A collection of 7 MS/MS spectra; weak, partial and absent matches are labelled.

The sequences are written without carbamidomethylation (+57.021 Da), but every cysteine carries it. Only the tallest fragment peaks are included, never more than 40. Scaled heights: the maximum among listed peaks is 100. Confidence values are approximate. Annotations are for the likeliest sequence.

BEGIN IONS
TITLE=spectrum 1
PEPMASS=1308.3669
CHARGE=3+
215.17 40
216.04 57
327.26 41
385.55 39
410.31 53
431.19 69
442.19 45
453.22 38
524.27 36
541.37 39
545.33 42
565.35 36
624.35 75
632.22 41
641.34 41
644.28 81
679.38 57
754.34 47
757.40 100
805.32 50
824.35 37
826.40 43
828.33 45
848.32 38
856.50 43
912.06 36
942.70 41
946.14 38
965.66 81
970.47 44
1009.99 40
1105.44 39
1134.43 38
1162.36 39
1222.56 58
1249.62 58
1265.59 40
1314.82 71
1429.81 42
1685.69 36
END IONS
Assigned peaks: {"757.40": "y7+", "644.28": "y6+", "431.19": "y4+", "216.04": "y4++", "679.38": "b7-H2O+", "970.47": "y9+", "856.50": "y8+", "545.33": "y5+", "215.17": "b2+", "1162.36": "b22++", "1105.44": "b21++", "541.37": "b5+", "524.27": "b5-NH3+"}
Top candidate: TLVLNVGYSKPVEMPAPEGINIAVENNTNVIVNGINK as its M+2 isotope, 0.85
Chemical formula: C173H286N46O55S
Precursor neutral mass: 3922.079 Da (M+2 peak)
Residues the ladder does not order: T1-L2, V3-N5, V6-N21, A23-T28, G34-K37

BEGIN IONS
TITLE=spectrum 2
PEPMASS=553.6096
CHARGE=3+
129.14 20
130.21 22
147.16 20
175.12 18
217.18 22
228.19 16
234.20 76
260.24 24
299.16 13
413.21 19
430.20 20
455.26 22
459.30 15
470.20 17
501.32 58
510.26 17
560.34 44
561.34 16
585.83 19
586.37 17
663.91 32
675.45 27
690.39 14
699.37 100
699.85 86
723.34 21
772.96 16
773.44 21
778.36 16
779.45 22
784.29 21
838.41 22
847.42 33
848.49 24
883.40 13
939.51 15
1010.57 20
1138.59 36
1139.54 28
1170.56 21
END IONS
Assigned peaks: {"699.37": "y13++", "234.20": "a2+", "560.34": "y5+", "847.42": "y8+", "663.91": "y12++", "675.45": "y6+", "260.24": "y2+", "848.49": "y8+ iso1", "1170.56": "y11+", "147.16": "y1+", "129.14": "y1-H2O+", "585.83": "y11++", "586.37": "b5+", "772.96": "y14++", "561.34": "y5+ iso1", "459.30": "y4+", "690.39": "y13-H2O++"}
Top candidate: NFARPPEGN[+0.9840]DTAQIK, 0.95
Chemical formula: C71H111N21O25
Precursor neutral mass: 1657.807 Da
Residues the ladder does not order: P6-E7, G8-N9, A12-Q13

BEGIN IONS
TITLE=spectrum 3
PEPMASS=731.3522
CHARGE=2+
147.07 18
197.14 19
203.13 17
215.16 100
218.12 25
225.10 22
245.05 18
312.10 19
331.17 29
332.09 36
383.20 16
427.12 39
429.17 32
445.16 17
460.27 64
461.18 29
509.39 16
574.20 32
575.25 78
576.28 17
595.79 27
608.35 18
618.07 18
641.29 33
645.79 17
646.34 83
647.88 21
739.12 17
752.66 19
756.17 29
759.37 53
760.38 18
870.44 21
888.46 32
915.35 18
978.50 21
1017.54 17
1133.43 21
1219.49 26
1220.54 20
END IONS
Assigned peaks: {"215.16": "a2+", "646.34": "y6+", "575.25": "y5+", "460.27": "y4+", "759.37": "y7+", "427.12": "b4-H2O+", "574.20": "b5+", "888.46": "y8+", "331.17": "y3+", "1219.49": "y11+", "218.12": "y2+", "225.10": "b2-H2O+", "870.44": "y8-H2O+", "1220.54": "y11+ iso1", "312.10": "b3-H2O+", "147.07": "y1+", "760.38": "y7+ iso1", "1017.54": "y9+", "576.28": "y5+ iso1", "445.16": "b4+", "509.39": "y9++"}
Top candidate: ELSDEEIAN[+0.9840]EIAK, 0.95
Chemical formula: C61H100N14O27
Precursor neutral mass: 1460.690 Da
Residues the ladder does not order: E1-L2, S3-D4

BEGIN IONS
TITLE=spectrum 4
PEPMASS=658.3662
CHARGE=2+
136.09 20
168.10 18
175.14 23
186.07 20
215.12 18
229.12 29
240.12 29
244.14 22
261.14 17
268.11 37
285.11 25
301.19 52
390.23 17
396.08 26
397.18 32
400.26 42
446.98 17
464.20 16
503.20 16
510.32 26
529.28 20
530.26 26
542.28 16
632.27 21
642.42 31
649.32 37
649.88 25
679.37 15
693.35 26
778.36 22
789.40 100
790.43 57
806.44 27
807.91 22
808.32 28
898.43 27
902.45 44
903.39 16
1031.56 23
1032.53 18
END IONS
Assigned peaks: {"789.40": "y7+", "790.43": "y7+ iso1", "301.19": "y3+", "902.45": "y8+", "400.26": "y4+", "649.32": "precursor-H2O++", "268.11": "b3-NH3+", "397.18": "b4-NH3+", "642.42": "y6+", "898.43": "b8-H2O+", "510.32": "b5-NH3+", "396.08": "b4-H2O+", "285.11": "b3+", "1031.56": "y9+", "244.14": "y2+", "186.07": "b2+", "529.28": "y5+", "168.10": "b2-H2O+", "1032.53": "y9+ iso1", "903.39": "y8+ iso1"}
Top candidate: QGVEIFLEVGPK, 0.99
Chemical formula: C61H98N14O18
Precursor neutral mass: 1314.718 Da
Residues the ladder does not order: Q1-G2, P11-K12

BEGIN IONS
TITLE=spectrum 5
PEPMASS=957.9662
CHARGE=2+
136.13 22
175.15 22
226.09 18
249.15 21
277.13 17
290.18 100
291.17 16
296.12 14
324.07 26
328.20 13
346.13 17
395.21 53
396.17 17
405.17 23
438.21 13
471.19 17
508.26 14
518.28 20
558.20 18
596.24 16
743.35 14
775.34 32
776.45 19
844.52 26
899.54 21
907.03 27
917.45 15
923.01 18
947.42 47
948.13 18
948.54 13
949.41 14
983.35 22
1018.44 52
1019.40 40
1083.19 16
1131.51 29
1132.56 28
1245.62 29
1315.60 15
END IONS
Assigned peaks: {"290.18": "y2+", "1018.44": "y10+", "947.42": "y9+", "1019.40": "y10+ iso1", "775.34": "y7+", "1131.51": "y11+", "405.17": "y3+", "175.15": "y1+", "249.15": "a2+", "518.28": "y4+", "776.45": "y7+ iso1", "277.13": "b2+", "1315.60": "y13+"}
Top candidate: YICYALLAGDASVLN[+0.9840]DR, 0.98
Chemical formula: C84H131N21O28S
Precursor neutral mass: 1913.918 Da
Residues the ladder does not order: Y1-I2, C3-Y4, A5-L6, G9-D10, A11-V13

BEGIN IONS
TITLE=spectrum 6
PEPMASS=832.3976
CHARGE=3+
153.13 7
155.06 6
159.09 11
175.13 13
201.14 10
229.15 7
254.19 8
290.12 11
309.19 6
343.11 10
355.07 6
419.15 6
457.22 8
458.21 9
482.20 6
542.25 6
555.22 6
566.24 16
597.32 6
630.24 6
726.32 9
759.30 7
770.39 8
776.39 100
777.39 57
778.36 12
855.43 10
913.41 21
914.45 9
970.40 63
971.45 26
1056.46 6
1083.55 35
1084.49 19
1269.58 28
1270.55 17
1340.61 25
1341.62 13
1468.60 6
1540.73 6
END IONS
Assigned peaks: {"776.39": "y6+", "970.40": "y8+", "777.39": "y6+ iso1", "1083.55": "y9+", "1269.58": "y10+", "971.45": "y8+ iso1", "1340.61": "y11+", "913.41": "y7+", "1084.49": "y9+ iso1", "1270.55": "y10+ iso1", "566.24": "y4+", "1341.62": "y11+ iso1", "175.13": "y1+", "290.12": "y2+", "159.09": "Imm-W", "855.43": "y15++", "914.45": "y7+ iso1", "726.32": "y12-NH3++ or y12-H2O++", "254.19": "b3+", "770.39": "y13++", "457.22": "y7++", "759.30": "y6-NH3+", "1468.60": "y12+", "482.20": "b5-NH3+", "597.32": "b6-NH3+", "419.15": "y3+", "1056.46": "y19++", "542.25": "y9++"}
Top candidate: VGPMNN[+0.9840]GDGLAQAWLGHPIFEDR, 0.80; else VGPMN[+0.9840]NGDGLAQAWLGHPIFEDR, 0.15
Precursor neutral mass: 2494.171 Da

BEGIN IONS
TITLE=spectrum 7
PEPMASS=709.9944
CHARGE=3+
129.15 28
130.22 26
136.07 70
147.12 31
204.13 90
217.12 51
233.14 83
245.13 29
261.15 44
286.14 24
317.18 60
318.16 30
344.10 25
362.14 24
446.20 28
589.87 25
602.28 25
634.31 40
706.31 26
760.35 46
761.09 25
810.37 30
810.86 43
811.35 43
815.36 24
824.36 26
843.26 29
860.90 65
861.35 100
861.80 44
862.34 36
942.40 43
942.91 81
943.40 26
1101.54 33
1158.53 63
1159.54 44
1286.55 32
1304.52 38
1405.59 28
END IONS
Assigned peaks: {"861.35": "y16++", "204.13": "y2+", "942.91": "y17++", "136.07": "Imm-Y", "1158.53": "y11+", "317.18": "y3+", "217.12": "a2+", "760.35": "y14++", "1159.54": "y11+ iso1", "810.86": "y15++", "1101.54": "y10+", "1286.55": "y12+", "147.12": "y1+", "245.13": "b2+", "129.15": "y1-H2O+", "446.20": "y8++", "824.36": "b7-H2O+"}
Top candidate: FPYTTTMQGPNYASTEIGK with a sodium ion in place of a proton (+21.982 Da) (unlocalised), 0.90
Precursor neutral mass: 2126.961 Da

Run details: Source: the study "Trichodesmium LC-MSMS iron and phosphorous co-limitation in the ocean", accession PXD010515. Sample origin: Trichodesmium erythraeum IMS101. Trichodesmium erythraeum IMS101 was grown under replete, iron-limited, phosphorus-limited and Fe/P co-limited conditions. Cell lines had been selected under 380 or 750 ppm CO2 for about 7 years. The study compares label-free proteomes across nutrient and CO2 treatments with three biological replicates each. Sample details: strain: IMS101. The peptides come from proteins digested with trypsin. Acquired on Orbitrap Fusion. Fragment masses are of low resolution, good to about 0.5 m/z.